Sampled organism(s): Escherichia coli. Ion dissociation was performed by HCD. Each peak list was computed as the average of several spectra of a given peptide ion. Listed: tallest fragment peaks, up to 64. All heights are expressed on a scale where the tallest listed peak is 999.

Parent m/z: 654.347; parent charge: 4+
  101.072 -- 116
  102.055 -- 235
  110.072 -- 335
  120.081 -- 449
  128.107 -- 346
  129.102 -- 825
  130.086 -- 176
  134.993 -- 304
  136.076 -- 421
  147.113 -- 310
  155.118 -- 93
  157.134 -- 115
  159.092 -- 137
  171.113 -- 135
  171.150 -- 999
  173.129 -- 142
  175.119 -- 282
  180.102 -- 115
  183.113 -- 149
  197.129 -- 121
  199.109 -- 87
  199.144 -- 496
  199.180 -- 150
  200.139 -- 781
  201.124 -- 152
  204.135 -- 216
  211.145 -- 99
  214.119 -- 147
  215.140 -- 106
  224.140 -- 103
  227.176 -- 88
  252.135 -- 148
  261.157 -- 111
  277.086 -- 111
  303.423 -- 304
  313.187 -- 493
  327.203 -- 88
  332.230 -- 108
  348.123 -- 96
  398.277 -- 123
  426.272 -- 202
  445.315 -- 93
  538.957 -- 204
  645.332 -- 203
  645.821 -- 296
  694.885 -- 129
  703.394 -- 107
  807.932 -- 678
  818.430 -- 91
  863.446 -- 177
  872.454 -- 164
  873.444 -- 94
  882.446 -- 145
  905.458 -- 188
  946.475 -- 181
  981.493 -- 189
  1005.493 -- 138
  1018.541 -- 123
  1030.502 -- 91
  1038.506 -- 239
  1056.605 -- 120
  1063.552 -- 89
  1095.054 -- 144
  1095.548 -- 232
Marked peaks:
  147.113 y1
  204.135 y2
  332.230 y3
  445.315 y4
  703.394 y6
  818.430 y7
  905.458 y8
  1018.541 y9
  694.885 y12^2+
  807.932 y14^2+
  538.957 y14^3+
  872.454 y15^2+
  981.493 y17^2+
  1038.506 y18^2+
  1095.054 y19^2+
  199.144 b2
  313.187 b3
  426.272 b4
  129.102 y1-H2O
  130.086 y1-NH3
  863.446 y15-H2O^2+
  171.150 a2
  398.277 a4
  327.203 int VNI
  348.123 int AM(+15.99)E
  102.055 imm. E
  1095.548 y19^2+ M+1
Leading candidate: VVNIINAM(+15.99)EPEIEKLSDEELKGK
Certainty: confident, 99%
Chemical formula: C113H192N28O40S
Matched intensity: 50%
Residues the ladder does not order: A7-M8, P10-E11, I12-K14